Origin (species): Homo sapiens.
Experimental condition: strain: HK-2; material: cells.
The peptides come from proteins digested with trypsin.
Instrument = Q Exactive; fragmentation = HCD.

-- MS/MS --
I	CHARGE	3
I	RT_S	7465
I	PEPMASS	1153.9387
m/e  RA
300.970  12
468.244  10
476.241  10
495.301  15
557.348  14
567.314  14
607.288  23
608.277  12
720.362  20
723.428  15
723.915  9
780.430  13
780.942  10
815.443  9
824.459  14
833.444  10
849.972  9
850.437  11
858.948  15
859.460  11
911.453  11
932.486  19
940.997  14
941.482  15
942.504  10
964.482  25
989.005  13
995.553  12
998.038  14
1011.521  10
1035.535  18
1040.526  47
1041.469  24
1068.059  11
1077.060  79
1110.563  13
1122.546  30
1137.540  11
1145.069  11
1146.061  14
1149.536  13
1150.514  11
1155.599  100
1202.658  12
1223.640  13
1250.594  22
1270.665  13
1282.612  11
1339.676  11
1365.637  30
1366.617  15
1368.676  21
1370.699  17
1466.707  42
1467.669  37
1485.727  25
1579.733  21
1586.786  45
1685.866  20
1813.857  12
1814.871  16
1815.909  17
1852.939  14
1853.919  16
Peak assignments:
476.241  y4
720.362  y6 +IM
833.444  y7 +L
964.482  y8 +M
1035.535  y9 +A
1122.546  y10 +S
1250.594  y12 +GA
1365.637  y13 +D
1466.707  y14 +T
1813.857  y17 +SFL
557.348  b5
780.430  b15^2
940.997  b18^2 +SSF
1370.699  b27^2
815.443  y7-H2O
858.948  b17-NH3^2
932.486  b18-NH3^2
1814.871  y17+i
Assignment: KPAFIKPYGTVTAANSSFLTDGASAMLIMAEEK
Est. probability: 0.90
Lower-ranked matches: nothing close
Modifications: none
Theoretical neutral mass: 3458.7466 Da
Intensity explained: 28%
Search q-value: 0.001
From protein: Trifunctional enzyme subunit beta, mitochondrial (HADHB, P55084)
Position in protein: 293-325
Organism: Homo sapiens
Cleavage: one end was not made by the enzyme